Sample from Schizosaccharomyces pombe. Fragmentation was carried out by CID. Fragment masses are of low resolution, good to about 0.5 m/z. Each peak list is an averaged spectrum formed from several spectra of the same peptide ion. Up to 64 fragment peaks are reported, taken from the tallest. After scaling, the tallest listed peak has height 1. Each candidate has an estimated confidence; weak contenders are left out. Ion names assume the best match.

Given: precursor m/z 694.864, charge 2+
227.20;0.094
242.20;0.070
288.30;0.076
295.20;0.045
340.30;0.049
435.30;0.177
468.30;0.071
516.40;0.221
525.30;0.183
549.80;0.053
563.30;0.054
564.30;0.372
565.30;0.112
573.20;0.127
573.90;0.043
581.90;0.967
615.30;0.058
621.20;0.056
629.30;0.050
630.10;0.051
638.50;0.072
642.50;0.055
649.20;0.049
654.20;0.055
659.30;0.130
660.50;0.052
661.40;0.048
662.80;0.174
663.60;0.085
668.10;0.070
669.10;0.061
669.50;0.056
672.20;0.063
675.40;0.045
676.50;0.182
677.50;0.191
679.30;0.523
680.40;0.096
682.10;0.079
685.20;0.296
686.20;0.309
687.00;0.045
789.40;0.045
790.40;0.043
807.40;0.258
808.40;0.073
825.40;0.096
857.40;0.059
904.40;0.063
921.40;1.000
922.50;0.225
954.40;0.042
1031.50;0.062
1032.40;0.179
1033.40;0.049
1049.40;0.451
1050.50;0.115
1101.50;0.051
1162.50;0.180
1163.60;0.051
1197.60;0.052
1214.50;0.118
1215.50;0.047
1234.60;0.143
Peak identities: 288.30 y2; 435.30 y3; 564.30 y4; 679.30 y5; 921.40 y7; 1049.40 y8; 525.30 y8^2; 1162.50 y9; 581.90 y9^2; 227.20 b2; 468.30 b4; 825.40 b7; 954.40 b8; 1101.50 b9; 1214.50 b10; 789.40 y6-H2O; 904.40 y7-NH3; 1031.50 y8-H2O; 1032.40 y8-NH3; 516.40 y8-H2O^2; 1197.60 b10-NH3; 807.40 y6 or b7-H2O; 686.20 precursor-H2O^2; 680.40 y5 iso1; 922.50 y7 iso1; 1033.40 y8-NH3 iso1; 1050.50 y8 iso1; 1163.60 y9 iso1; 1215.50 b10 iso1
Best hit: LLIQNQDEM(ox)IR
Assignment confidence: secure, 99%
Modified residues: oxidation on M9; Formula: C58H101N17O20S; Theoretical neutral mass: 1387.7130 Da; Explained intensity: 68%; Protein match: ADP,ATP carrier protein (anc1, Q09188); Location: 53-63; Taxon: Schizosaccharomyces pombe